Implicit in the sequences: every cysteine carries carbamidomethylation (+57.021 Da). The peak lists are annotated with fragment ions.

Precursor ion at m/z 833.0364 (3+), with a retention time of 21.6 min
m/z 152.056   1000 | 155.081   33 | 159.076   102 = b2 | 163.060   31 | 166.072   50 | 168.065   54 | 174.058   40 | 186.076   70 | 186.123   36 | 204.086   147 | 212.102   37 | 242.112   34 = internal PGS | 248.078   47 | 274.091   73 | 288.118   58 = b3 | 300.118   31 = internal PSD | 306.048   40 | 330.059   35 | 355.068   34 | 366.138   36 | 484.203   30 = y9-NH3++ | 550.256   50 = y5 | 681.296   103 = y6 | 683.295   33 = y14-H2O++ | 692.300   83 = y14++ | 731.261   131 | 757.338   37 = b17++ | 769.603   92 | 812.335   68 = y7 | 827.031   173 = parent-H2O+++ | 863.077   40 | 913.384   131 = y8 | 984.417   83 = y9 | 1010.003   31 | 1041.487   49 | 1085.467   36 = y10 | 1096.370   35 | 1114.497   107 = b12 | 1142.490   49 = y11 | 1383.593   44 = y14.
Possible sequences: {"SAEASGKPSPSDPGSGTATMMNSSSR": "90%"}
Modified residues: none
Share of listed intensity explained: 37%
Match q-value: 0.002
Neutral mass: 2496.087 Da
Order taken from the database: S1-A2, A4-D12, P13-S15, N22-R26

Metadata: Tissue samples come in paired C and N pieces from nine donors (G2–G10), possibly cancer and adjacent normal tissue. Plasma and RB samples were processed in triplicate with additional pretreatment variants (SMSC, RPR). Proteolysis: trypsin. Spectra were acquired by HCD fragmentation.